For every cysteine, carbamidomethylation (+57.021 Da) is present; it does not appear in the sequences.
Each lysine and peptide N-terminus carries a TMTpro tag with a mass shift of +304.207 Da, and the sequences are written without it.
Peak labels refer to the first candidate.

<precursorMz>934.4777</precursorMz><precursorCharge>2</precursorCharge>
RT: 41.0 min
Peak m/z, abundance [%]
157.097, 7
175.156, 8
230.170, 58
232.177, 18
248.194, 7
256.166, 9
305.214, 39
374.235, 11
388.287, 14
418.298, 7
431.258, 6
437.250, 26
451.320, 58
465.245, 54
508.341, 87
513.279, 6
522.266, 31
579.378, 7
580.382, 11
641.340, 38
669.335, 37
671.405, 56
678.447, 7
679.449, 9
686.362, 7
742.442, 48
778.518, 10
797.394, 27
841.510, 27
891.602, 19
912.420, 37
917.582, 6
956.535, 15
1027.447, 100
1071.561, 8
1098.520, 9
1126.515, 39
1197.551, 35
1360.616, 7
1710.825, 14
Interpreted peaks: 451.320: y1+ +K, 508.341: y2+ +G, 671.405: y3+ +Y, 742.442: y4+ +A, 841.510: y5+ +V, 956.535: y6+ +D, 1071.561: y7+ +D, 465.245: b1+ +C, 522.266: b2+ +G, 669.335: b3+ +F, 797.394: b4+ +Q, 912.420: b5+ +D, 1027.447: b6+ +D, 1126.515: b7+ +V, 1197.551: b8+ +A, 1360.616: b9+ +Y, 437.250: a1+, 641.340: a3+, 1098.520: a7+, 305.214: whole tag
Proposed sequence: CGFQDDVAYGK - 99%
Mass error: -1.2 ppm
Matched intensity: 76%
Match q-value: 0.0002
Protein match: Unconventional myosin-Id (Myo1d, Q63357)
Neutral mass: 1866.941 Da
Order not fixed by the main ion series: none

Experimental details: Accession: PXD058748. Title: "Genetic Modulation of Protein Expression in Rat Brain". In terms of species, the sample is from Rattus norvegicus. The proteins were cleaved with trypsin. Tandem mass spectra were obtained on Orbitrap Fusion by means of HCD fragmentation.